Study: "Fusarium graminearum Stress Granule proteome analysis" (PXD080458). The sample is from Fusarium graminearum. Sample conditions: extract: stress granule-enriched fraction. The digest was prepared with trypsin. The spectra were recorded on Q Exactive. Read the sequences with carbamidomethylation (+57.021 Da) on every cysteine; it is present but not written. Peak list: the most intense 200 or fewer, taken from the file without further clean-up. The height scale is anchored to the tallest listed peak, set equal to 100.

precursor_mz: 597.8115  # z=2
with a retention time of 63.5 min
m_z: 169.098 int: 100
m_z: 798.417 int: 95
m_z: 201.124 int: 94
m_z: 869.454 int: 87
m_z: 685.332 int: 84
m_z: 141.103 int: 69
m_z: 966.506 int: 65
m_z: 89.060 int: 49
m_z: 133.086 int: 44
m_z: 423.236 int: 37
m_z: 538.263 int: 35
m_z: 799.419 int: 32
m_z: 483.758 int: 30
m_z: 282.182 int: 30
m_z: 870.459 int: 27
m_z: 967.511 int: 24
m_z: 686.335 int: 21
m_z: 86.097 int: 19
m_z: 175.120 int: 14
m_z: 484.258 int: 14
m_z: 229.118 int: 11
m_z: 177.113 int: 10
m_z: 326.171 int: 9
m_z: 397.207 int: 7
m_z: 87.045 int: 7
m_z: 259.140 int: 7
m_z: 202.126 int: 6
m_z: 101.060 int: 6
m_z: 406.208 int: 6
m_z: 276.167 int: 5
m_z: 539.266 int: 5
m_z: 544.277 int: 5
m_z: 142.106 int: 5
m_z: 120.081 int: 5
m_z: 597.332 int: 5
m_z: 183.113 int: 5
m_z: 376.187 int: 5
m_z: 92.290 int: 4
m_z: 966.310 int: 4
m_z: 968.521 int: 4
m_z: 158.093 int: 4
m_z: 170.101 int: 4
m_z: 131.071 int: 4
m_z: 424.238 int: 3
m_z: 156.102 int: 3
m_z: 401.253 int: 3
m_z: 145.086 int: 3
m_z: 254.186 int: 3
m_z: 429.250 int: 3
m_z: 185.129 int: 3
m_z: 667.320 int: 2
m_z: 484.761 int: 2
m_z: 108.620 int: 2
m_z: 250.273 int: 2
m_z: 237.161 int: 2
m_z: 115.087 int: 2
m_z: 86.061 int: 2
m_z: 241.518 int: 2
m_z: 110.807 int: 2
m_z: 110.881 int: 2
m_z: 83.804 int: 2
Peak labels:
- y1 +R, 175.120
- y2 +T, 276.167
- y3 +F, 423.236
- y4 +D, 538.263
- y5 +F, 685.332
- y6 +L, 798.417
- y7 +A, 869.454
- y8 +P, 966.506
- y8^2, 483.758
- b2 +DL, 229.118
- b3 +P, 326.171
- b4 +A, 397.207
- y1-NH3, 158.093
- y2-NH3, 259.140
- y3-NH3, 406.208
- y5-H2O, 667.320
- a2, 201.124
- internal PA-CO, 141.103
- internal PA, 169.098
- internal AL, 185.129
- internal LPA, 282.182
- internal LFD, 376.187
- internal PALF, 429.250
- internal PALFD, 544.277
- imm. L/I, 86.097
- imm. F, 120.081
- internal PA-CO isotope, 142.106
- internal PA isotope, 170.101
- a2 isotope, 202.126
- y3 isotope, 424.238
- y8^2 isotope, 484.258
- y8^2 2nd isotope, 484.761
- y4 isotope, 539.266
- y5 isotope, 686.335
- y6 isotope, 799.419
- y7 isotope, 870.459
- y8 isotope, 967.511
- y8 2nd isotope, 968.521
ID: DLPALFDFTR
Confidence: high, 99%
Modifications: none; Matched intensity: 85%; Backbone bonds with an ion: 8 of 9; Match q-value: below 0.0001; Protein's organism: Gibberella zeae; Precursor neutral mass: 1193.608 Da